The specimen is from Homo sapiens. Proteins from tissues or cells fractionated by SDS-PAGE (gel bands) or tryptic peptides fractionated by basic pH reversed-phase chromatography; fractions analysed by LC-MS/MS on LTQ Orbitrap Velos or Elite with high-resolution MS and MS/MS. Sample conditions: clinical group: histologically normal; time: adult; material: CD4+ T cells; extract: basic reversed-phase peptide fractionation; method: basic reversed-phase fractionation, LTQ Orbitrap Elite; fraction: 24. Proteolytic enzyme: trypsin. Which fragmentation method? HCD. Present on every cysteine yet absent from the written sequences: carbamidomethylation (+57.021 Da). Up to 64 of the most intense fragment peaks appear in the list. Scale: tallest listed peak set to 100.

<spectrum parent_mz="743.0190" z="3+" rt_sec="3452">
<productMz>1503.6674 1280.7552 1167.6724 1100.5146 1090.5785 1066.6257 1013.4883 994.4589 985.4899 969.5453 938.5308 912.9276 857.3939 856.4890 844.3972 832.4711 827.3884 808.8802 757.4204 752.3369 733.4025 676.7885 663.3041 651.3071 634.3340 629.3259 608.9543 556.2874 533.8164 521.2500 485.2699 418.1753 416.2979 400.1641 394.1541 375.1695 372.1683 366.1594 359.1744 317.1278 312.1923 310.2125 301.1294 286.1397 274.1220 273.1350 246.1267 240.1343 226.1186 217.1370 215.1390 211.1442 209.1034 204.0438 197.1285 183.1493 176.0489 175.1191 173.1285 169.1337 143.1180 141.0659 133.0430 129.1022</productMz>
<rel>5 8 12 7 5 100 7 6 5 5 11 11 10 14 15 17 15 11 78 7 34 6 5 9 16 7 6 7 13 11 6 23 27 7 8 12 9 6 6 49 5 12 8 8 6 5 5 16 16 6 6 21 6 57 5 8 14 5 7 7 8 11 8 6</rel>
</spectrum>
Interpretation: [Carbamyl]-PVYHALSDCGDHVVIMNTR (confidence 0.99)
Modifications: carbamylation on the N-terminus; Calculated monoisotopic mass: 2226.0310 Da; Cleavages seen: 13 of 18; Protein's organism: Homo sapiens; Stretches of unproven order: S7-D8, C9-D11, M16-T18
Matched peaks: y1 at 175.12, y4 at 521.25, y5 at 634.33, y6 at 733.40, y7 at 832.47, y8^2+ at 485.27, y11^2+ at 651.31, y13 at 1503.67, y13^2+ at 752.34, y14^2+ at 808.88, y15^2+ at 844.40, y16^2+ at 912.93, y16^3+ at 608.95, y17^2+ at 994.46, y17^3+ at 663.30, b1 at 141.07, b2 at 240.13, internal IMN at 359.17, internal YHA at 372.17, imm C(cam) at 133.04